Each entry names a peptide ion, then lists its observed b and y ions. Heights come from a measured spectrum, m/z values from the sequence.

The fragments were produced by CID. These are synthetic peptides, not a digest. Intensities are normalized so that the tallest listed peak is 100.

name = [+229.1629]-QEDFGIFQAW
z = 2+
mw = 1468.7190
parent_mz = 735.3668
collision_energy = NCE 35
   Product m/z       Height %     assignment
============================================
        276.13             32             y2
        404.19              6             y3
        551.26             35             y4
        602.30              6             b3
        721.37              6             y6
        749.37             10             b4
        806.39              3             b5
        919.47            100             b6
       1066.54             23             b7
       1194.60             32             b8
       1265.64             13             b9

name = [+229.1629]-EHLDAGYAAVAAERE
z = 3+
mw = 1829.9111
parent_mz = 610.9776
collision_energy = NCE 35
   Product m/z       Height %     assignment
============================================
        304.16              2             y2
        305.18              1           b3++
        362.70              5           b4++
        398.21              5           b5++
        426.72             17           b6++
        433.20              9             y3
        496.27              2             b2
        504.24             25             y4
        508.26             31           b7++
        518.76              3          y10++
        543.77             73           b8++
        575.28             36             y5
        579.29            100           b9++
        628.83             37          b10++
        664.35             46          b11++
        674.35             21             y6
        699.86             13          b12++
        745.38             20             y7
        764.39              7          b13++
        816.42             13             y8
        842.44             15          b14++
        852.44              3             b6
        979.48              1             y9
       1015.50              1             b7
       1036.51              2            y10

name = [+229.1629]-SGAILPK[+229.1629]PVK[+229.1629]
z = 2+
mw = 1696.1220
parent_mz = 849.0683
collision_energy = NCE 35
   Product m/z       Height %     assignment
============================================
        317.20              3             b1
        374.22              5             b2
        376.28             23             y1
        445.26             30             b3
        513.86             15           y5++
        558.34             54             b4
        563.37             11           b7++
        570.40             10           y6++
        572.40             37             y3
        626.94              2           y7++
        661.43             10           b9++
        662.46              2           y8++
        671.43             57             b5
        690.97              4           y9++
        768.48              4             b6
        929.65              6             y4
       1026.71            100             y5
       1125.74             17             b7
       1139.79             42             y6
       1252.88              7             y7
       1321.86              8             b9
       1323.91              2             y8
       1380.93              4             y9

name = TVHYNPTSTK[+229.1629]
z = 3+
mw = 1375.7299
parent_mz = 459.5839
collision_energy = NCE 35
   Product m/z       Height %     assignment
============================================
        188.64              1           y1++
        201.12              2             b2
        239.17              6           y2++
        282.68             13           y3++
        338.18              3             b3
        356.67              5           b6++
        376.28             33             y1
        381.73             11           y5++
        407.20            100           b7++
        438.75             26           y6++
        450.71             39           b8++
        477.32             33             y2
        501.25             22             b4
        520.28              1           y7++
        564.36             87             y3
        588.81              2           y8++
        615.29              7             b5
        665.40              1             y4
        813.39             11             b7
        900.42              3             b8

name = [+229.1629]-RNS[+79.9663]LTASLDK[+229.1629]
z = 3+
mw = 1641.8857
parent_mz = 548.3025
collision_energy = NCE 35
   Product m/z       Height %     assignment
============================================
        193.64              2           b1++
        250.66              4           b2++
        302.70              1           y3++
        334.16              9           b3++
        346.21              4           y4++
        376.28             42             y1
        386.27              2             b1
        390.70              8           b4++
        432.26            100           y6++
        441.23             14           b5++
        476.74             28           b6++
        488.80              5           y7++
        491.30             53             y2
        500.31             10             b2
        520.26              7           b7++
        576.80             11           b8++
        604.39             37             y3
        634.32             30           b9++
        667.31              2             b3
        691.42             59             y4
        762.46             41             y5
        863.50             25             y6
        976.59              6             y7

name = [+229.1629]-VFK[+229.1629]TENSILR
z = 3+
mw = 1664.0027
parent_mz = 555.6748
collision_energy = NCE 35
   Product m/z       Height %     assignment
============================================
        175.12             20             y1
        288.20              2             y2
        301.68              7           y5++
        329.24             16             b1
        416.73              7           y7++
        417.29             14           b3++
        467.81             11           b4++
        476.31              5             b2
        488.32              7             y4
        532.33             55           b5++
        589.35             27           b6++
        595.36             14           y8++
        602.36             20             y5
        632.87             84           b7++
        668.89             57           y9++
        689.41            100           b8++
        731.40              7             y6
        745.95             95           b9++
        832.45              7             y7
        833.56              7             b3

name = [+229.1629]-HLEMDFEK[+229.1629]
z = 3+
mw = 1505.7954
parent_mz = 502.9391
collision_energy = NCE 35
   Product m/z       Height %     assignment
============================================
        305.18             22           b3++
        326.70             20           y3++
        367.23              6             b1
        370.70             21           b4++
        376.28             78             y1
        384.21              4           y4++
        428.22            100           b5++
        449.73             16           y5++
        480.31              6             b2
        566.27             50           b7++
        570.79              1           y7++
        609.36             25             b3
        652.39             29             y3
        740.40              8             b4
        767.41             13             y4
        855.42             21             b5
        898.45              3             y5
       1002.49              2             b6

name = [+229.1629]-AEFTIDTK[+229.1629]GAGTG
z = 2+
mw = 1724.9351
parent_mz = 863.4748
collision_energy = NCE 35
   Product m/z       Height %     assignment
============================================
        301.21              7             b1
        430.25             22             b2
        524.80              2           y9++
        577.32             15             b3
        648.85              5          y11++
        678.37             22             b4
        682.89             37           b8++
        711.41             22           b9++
        713.37              5          y12++
        719.42             15             y6
        746.92             44          b10++
        775.43             24          b11++
        791.45             15             b5
        820.47            100             y7
        825.96             68          b12++
        906.48             93             b6
        935.50             24             y8
       1007.52              5             b7
       1048.58             10             y9
       1149.63             17            y10
       1296.70             17            y11
       1425.74              5            y12

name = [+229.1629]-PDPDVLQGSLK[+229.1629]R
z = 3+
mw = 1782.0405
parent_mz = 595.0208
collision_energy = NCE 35
   Product m/z       Height %     assignment
============================================
        175.12              1             y1
        266.69              1           y2++
        395.26              1           y5++
        442.25             44             b2
        459.29              2           y6++
        515.83              2           y7++
        565.37             30           y8++
        645.46              4             y3
        654.33             17             b4
        671.41            100          y10++
        728.92              2          y11++
        753.40              4             b5
        789.51              1             y5
        804.97             11          b11++
        866.48              2             b6

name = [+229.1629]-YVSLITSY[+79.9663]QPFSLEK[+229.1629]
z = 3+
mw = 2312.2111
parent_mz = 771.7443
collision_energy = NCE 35
   Product m/z       Height %     assignment
============================================
        309.70              1           y3++
        353.22              2           y4++
        376.28             72             y1
        393.23             11             b1
        426.76              5           y5++
        475.28             95           y6++
        492.30             20             b2
        505.32            100             y2
        539.31             27           y7++
        579.33              4             b3
        618.40             45             y3
        660.83             26           y8++
        692.42             16             b4
        704.34             22           y9++
        705.43             65             y4
        754.87             77          y10++
        805.50             88             b5
        811.41              4          y11++
        852.50              8             y5
        867.95              4          y12++
        906.55             38             b6
        911.47             10          y13++
        949.56             73             y6
        961.00             14          y14++
        993.58             14             b7
       1077.61             12             y7
       1236.61             13             b8
       1320.64              4             y8
       1364.67             72             b9

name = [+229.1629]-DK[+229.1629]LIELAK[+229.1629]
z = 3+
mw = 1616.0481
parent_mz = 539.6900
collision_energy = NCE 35
   Product m/z       Height %     assignment
============================================
        188.64              1           y1++
        345.20             26             b1
        351.73             33           b2++
        376.28             26             y1
        408.27             85           b3++
        447.31             41             y2
        464.82            100           b4++
        529.34             22           b5++
        560.40             46             y3
        585.88             27           b6++
        621.40             16           b7++
        636.94             32           y7++
        689.44             54             y4
        702.46              2             b2
        802.52             19             y5
        815.54              4             b3
        915.61              7             y6
        928.62              4             b4
       1057.67              5             b5
       1170.75              2             b6
       1241.79              2             b7

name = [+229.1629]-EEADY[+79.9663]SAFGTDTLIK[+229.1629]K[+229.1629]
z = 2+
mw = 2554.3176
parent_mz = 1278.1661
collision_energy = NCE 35
   Product m/z       Height %     assignment
============================================
        359.21              2             b1
        376.28              5             y1
        488.26             13             b2
        559.29              9             b3
        667.43              1           y8++
        674.32             60             b4
        733.53             35             y2
        740.96              2           y9++
        820.00              2          y11++
        846.62             18             y3
        917.35             10             b5
        941.51             12          y12++
        959.70             12             y4
        999.02              3          y13++
       1004.38              8             b6
       1034.54              7          y14++
       1060.75            100             y5
       1075.42             18             b7
       1090.53             21          b15++
       1099.06              2          y15++
       1175.78             17             y6
       1222.49             33             b8
       1279.51              1             b9
       1333.85             34             y8
       1380.56              2            b10
       1480.91             24             y9
       1495.58             51            b11
       1551.95             12            y10
       1596.63              1            b12
       1638.98             11            y11
       1709.71              3            b13
       1822.80             10            b14
       1882.01             21            y12
       1997.04              3            y13

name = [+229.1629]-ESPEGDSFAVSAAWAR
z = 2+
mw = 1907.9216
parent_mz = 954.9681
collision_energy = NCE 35
   Product m/z       Height %     assignment
============================================
        359.21             13             b1
        416.23              2           y8++
        432.24              3             y3
        446.24             21             b2
        503.27              6             y4
        543.30              1             b3
        574.31              4             y5
        661.34             12             y6
        672.34             20             b4
        729.36              6             b5
        732.35              1          y14++
        760.41             10             y7
        831.45              8             y8
        844.39             86             b6
        931.42              8             b7
        978.52              7             y9
       1065.55            100            y10
       1078.49              8             b8
       1149.53             14             b9
       1180.57              5            y11
       1237.60             24            y12
       1248.59             12            b10
       1335.63              4            b11
       1366.64              2            y13
       1406.66              4            b12
       1463.69             34            y14
       1477.70              6            b13
       1550.72             23            y15
       1663.78              3            b14
       1734.82              7            b15

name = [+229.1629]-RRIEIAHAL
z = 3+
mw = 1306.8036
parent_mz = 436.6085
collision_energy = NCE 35
   Product m/z       Height %     assignment
============================================
        132.10              2             y1
        203.14             10             y2
        271.69              1           b2++
        340.20              1             y3
        383.73             11           y7++
        392.75             74           b4++
        449.30              1           b5++
        461.78              1           y8++
        484.81             29           b6++
        524.32              1             y5
        553.34            100           b7++
        588.86             37           b8++